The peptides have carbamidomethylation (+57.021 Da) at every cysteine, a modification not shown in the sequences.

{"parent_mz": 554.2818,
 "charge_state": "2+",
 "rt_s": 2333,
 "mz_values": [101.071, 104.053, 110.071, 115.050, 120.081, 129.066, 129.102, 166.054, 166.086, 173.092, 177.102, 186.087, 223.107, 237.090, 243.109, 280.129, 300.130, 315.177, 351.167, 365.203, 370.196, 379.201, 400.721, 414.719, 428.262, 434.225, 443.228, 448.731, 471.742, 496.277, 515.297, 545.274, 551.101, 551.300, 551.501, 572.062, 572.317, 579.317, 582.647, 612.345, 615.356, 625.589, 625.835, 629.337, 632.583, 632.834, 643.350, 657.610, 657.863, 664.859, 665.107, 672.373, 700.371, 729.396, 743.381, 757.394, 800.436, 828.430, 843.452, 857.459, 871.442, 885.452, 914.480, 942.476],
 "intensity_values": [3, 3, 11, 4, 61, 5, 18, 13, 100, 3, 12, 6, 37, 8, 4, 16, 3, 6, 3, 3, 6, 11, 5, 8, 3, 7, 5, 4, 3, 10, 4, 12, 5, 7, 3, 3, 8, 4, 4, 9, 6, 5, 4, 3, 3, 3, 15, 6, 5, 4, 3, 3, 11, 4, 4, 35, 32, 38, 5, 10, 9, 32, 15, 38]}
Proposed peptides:
  SARLSGAGGAGGF (confidence 0.99)
Backbone bonds with an ion: 10 of 12
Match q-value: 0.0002
Protein: Alpha-internexin (INA, Q16352)
Organism: Homo sapiens
Precursor neutral mass: 1106.549 Da
Order not fixed by the main ion series: S1-R3
Fragment matches:
101.071,internal GA-CO
115.050,internal GG
120.081,F immonium
129.066,internal GA
166.086,y1
186.087,internal GAG
223.107,y2
243.109,internal GAGG
280.129,y3
315.177,b3
351.167,y4
370.196,b9-H2O++
379.201,b9++
414.719,b10++
428.262,b4
434.225,b11-H2O++
443.228,b11++
471.742,b12++
515.297,b5
545.274,prec-H2O++
572.317,b6
615.356,a7
643.350,b7
672.373,a8
700.371,b8
729.396,a9
757.394,b9
800.436,a10
828.430,b10
857.459,a11
885.452,b11
914.480,a12
942.476,b12

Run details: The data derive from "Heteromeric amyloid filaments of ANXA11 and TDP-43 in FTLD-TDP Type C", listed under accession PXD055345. The origin of the sample is Homo sapiens. Sample details: material: prefrontal cortex, sarkosyl-insoluble filament extract; clinical group: FTLD-TDP type C; extract: sarkosyl-insoluble, chymotrypsin digest; fraction: 3. The digesting enzyme was chymotrypsin. Note that the data were acquired on Q Exactive Plus with HCD fragmentation.